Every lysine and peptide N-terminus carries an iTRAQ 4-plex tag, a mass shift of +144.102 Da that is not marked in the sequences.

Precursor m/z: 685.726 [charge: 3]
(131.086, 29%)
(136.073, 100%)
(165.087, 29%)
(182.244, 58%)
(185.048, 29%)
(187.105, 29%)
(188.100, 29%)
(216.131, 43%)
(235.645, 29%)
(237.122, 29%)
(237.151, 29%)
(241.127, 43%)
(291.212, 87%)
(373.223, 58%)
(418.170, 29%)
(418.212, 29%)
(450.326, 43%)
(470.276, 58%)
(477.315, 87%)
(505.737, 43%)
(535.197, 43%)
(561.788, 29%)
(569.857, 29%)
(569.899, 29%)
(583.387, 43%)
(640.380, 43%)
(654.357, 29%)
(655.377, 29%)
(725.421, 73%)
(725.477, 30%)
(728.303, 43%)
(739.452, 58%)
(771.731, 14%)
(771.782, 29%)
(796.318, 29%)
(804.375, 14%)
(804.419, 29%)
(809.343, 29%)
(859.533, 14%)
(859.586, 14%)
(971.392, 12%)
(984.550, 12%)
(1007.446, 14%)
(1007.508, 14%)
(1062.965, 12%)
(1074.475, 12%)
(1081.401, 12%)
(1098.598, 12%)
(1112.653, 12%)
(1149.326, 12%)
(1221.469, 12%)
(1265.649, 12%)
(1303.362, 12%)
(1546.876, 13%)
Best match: DLPLAAITYVDVYSVK, 0.90
Modifications: only the fixed ones
Formula: C91[13C]6H155N19[15N]2O27
Calculated mass: 2054.1543 Da
Explained intensity: 33%
Bond coverage: 7 of 15
Protein match: Lipase, GDSL (COLO4_23468, A0A1R3IGE3)
Residues: 274-289
Measured neutral mass: 2054.156 Da
Residues whose order the peaks leave open: D1-L2, L4-A6, I7-D11, S14-V15
Annotation:
(131.086, 29%) unassigned
(136.073, 100%) imm(Y)
(165.087, 29%) unassigned
(182.244, 58%) unassigned
(185.048, 29%) unassigned
(187.105, 29%) unassigned
(188.100, 29%) unassigned
(216.131, 43%) unassigned
(235.645, 29%) unassigned
(237.122, 29%) unassigned
(237.151, 29%) unassigned
(241.127, 43%) unassigned
(291.212, 87%) y1
(373.223, 58%) b2
(418.170, 29%) unassigned
(418.212, 29%) unassigned
(450.326, 43%) unassigned
(470.276, 58%) b3
(477.315, 87%) y3
(505.737, 43%) unassigned
(535.197, 43%) unassigned
(561.788, 29%) unassigned
(569.857, 29%) unassigned
(569.899, 29%) unassigned
(583.387, 43%) unassigned
(640.380, 43%) y4
(654.357, 29%) unassigned
(655.377, 29%) unassigned
(725.421, 73%) b6
(725.477, 30%) unassigned
(728.303, 43%) unassigned
(739.452, 58%) y5
(771.731, 14%) unassigned
(771.782, 29%) unassigned
(796.318, 29%) unassigned
(804.375, 14%) unassigned
(804.419, 29%) unassigned
(809.343, 29%) unassigned
(859.533, 14%) unassigned
(859.586, 14%) unassigned
(971.392, 12%) unassigned
(984.550, 12%) unassigned
(1007.446, 14%) unassigned
(1007.508, 14%) unassigned
(1062.965, 12%) unassigned
(1074.475, 12%) unassigned
(1081.401, 12%) unassigned
(1098.598, 12%) y8-H2O
(1112.653, 12%) unassigned
(1149.326, 12%) unassigned
(1221.469, 12%) unassigned
(1265.649, 12%) unassigned
(1303.362, 12%) unassigned
(1546.876, 13%) unassigned

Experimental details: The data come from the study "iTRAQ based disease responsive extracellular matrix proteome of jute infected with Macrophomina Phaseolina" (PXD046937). Origin (species): Corchorus olitorius. Sample details: run type: fraction series; material: seedling extracellular matrix; extract: CaCl2-extracted cell wall proteins; itraq mix: uninfected control (114), Macrophomina phaseolina infected 24 h (115), 48 h (116), 96 h (117); fraction: SCX fraction 7. Cleavage enzyme: trypsin. What were the spectra measured on? TripleTOF 6600.